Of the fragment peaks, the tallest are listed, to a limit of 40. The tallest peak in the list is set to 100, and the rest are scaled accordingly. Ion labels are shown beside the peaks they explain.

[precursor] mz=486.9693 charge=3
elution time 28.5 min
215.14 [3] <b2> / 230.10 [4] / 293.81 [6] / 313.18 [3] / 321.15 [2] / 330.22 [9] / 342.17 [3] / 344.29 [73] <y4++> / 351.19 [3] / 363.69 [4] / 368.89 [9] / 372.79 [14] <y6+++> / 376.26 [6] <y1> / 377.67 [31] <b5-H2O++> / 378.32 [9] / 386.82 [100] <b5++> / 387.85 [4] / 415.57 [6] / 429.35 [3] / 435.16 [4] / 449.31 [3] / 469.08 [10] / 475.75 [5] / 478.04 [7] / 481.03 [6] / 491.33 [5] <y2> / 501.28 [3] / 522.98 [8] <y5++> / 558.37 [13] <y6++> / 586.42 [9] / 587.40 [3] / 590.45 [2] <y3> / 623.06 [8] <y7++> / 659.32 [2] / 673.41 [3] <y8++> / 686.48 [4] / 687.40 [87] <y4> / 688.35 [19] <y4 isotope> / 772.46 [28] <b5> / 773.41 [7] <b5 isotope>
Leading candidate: LTEAK(+229.16)PVDK(+229.16)
Reliability: 99%
Mods: a TMT 6/10/11-plex tag on K5 and a TMT 6/10/11-plex tag on K9
Chemical formula: C60[13C]8H117N13[15N]2O19
Monoisotopic mass: 1457.8859 Da
Matched intensity: 77%
Backbone bonds with an ion: 8 of 8
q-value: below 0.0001
Protein: Large ribosomal subunit protein bL12m (MRPL12, P52815)

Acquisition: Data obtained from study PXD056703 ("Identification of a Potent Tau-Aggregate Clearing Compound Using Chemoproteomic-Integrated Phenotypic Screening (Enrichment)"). Taxon: Homo sapiens. The digestion used trypsin. Mass spectrometer: Orbitrap Fusion Lumos. Fragmentation method: CID. The fragment scans are low resolution (about ±0.5 m/z).